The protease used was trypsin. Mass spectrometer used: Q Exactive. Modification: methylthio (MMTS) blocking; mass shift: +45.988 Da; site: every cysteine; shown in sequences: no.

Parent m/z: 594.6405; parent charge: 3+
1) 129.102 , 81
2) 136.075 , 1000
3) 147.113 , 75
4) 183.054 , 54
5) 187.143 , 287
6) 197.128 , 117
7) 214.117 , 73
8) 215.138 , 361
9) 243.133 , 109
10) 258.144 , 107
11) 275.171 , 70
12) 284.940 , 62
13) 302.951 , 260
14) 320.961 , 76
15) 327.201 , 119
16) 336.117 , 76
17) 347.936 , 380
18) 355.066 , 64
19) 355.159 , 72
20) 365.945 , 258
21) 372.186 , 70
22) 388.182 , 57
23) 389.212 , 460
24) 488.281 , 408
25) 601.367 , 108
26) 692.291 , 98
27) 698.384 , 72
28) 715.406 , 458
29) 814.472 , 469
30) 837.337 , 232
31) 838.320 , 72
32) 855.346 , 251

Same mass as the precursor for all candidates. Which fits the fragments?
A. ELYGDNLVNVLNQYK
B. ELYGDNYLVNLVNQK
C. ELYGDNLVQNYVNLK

ELYGDNYLVNLVNQK, candidate B. Series b and y, matched ions: 3 for A, 10 for B and 3 for C.

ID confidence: 0.99
Matched peaks:
y1-H2O: 129.102
immonium Y: 136.075
y1: 147.113
int. VN: 214.117
a2: 215.138
b2: 243.133
y2-NH3: 258.144
y2: 275.171
int. LVN: 327.201
int. YGD: 336.117
y3-NH3: 372.186
b3-H2O: 388.182
y3: 389.212
y4: 488.281
y5: 601.367
b6: 692.291
y6-NH3: 698.384
y6: 715.406
y7: 814.472
b7-H2O: 837.337
b7-NH3: 838.320
b7: 855.346